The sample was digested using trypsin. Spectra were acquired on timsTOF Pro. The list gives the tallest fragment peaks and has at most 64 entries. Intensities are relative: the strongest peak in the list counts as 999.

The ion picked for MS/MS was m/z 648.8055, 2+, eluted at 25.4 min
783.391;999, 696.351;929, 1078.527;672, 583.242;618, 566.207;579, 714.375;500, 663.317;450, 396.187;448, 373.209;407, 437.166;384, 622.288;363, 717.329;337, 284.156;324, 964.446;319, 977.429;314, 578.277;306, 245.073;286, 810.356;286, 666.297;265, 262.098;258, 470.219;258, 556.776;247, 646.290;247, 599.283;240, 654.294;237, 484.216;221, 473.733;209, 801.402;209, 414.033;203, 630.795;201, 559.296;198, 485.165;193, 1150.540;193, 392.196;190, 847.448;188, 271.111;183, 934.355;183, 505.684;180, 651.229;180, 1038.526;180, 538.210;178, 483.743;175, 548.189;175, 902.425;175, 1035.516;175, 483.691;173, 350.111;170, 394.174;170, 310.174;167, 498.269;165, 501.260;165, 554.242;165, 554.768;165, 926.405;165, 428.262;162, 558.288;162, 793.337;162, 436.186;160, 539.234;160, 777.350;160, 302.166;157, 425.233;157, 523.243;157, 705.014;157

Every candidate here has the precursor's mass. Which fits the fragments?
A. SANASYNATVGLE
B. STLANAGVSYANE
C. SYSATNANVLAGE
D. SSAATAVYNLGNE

Choice B, STLANAGVSYANE. Matched b and y fragment ions: 0 for A, 9 for B, 0 for C and 2 for D.

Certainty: 99%
Fragment assignments: 262.098 is y2 | 583.242 is y5 | 810.356 is y8 | 302.166 is b3 | 373.209 is b4 | 558.288 is b6 | 714.375 is b8 | 801.402 is b9 | 1035.516 is b11 | 245.073 is y2-NH3 | 566.207 is y5-NH3 | 793.337 is y8-NH3 | 977.429 is y10-H2O | 284.156 is b3-H2O | 470.219 is b5-NH3 | 783.391 is b9-H2O